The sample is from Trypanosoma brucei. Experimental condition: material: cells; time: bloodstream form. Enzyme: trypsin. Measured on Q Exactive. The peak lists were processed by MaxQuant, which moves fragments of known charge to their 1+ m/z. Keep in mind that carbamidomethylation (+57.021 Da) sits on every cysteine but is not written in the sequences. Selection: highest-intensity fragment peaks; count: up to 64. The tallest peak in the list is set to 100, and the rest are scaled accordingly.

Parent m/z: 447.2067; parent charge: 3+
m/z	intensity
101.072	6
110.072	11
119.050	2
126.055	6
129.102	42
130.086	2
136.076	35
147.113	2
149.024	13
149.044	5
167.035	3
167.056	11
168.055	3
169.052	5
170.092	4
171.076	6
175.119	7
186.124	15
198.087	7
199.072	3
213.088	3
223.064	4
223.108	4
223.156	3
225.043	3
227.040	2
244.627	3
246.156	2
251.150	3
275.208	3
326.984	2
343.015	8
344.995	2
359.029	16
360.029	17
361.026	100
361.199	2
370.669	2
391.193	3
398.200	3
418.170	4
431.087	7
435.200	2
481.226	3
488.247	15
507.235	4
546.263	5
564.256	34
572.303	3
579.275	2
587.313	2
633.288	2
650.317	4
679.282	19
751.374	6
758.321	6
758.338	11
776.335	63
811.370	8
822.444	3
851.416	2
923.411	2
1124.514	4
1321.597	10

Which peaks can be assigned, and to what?
175.119: y1; 246.156: y2; 507.235: y4; 564.256: y5; 679.282: y6; 776.335: y7; 481.226: y9^2; 1124.514: y10; 758.321: y7-H2O; 198.087: b2-H2O; 199.072: b2-NH3; 418.170: b4-H2O; 546.263: b5-H2O; 101.072: a1; 398.200: int. GKPN(+0.98); 136.076: Imm-Y

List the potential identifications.
1) QSYGKPN(+0.98)GTCAR (0.99)

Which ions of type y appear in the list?
y1, y2, y4, y5, y6, y7, y9 and y10.

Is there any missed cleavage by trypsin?
None were missed.

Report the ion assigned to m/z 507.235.
At m/z 507.235 the ion is y4, which denotes the last 4 residues (TCAR), charge 1+.